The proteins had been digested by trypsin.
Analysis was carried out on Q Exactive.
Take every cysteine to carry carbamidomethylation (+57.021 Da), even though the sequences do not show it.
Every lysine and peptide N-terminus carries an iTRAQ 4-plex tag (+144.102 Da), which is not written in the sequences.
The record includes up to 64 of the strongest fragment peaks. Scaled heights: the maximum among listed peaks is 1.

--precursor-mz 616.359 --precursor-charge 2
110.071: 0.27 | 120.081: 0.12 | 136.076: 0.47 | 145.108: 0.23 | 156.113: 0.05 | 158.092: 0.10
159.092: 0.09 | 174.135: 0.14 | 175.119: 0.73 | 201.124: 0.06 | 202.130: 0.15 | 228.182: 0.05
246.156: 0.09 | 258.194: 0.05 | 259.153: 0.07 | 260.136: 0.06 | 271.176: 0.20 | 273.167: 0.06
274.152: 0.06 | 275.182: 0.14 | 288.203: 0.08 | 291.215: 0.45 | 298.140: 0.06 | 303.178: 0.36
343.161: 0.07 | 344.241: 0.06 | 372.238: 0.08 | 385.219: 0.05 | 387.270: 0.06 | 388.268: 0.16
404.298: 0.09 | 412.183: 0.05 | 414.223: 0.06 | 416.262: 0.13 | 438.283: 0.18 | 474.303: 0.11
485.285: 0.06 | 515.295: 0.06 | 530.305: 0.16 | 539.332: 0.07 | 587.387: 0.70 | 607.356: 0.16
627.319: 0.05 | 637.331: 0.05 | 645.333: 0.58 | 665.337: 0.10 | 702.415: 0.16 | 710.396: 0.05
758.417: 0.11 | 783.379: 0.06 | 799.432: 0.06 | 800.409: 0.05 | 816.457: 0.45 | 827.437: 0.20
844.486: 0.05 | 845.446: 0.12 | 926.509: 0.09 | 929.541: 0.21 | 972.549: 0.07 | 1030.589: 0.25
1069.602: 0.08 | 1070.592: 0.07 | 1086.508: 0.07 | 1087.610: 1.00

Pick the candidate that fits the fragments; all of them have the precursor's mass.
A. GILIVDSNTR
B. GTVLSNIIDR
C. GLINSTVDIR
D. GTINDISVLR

D
Ion matches (b and y): 3 for A, 5 for B, 4 for C and 16 for D.

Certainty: confident
Labelled peaks:
cleaved tag 145.108
y1-NH3 158.092
a1 174.135
y1 175.119
int IS 201.124
b1 202.130
y2-NH3 271.176
a2 275.182
y2 288.203
b2 303.178
int IND 343.161
y3 387.270
a3 388.268
b3 416.262
y4 474.303
b4 530.305
y5 587.387
precursor-H2O^2 607.356
b5-H2O 627.319
b5 645.333
y6 702.415
b6 758.417
y7-NH3 799.432
y7 816.457
b7-H2O 827.437
b7 845.446
b8-H2O 926.509
y8 929.541
y9 1030.589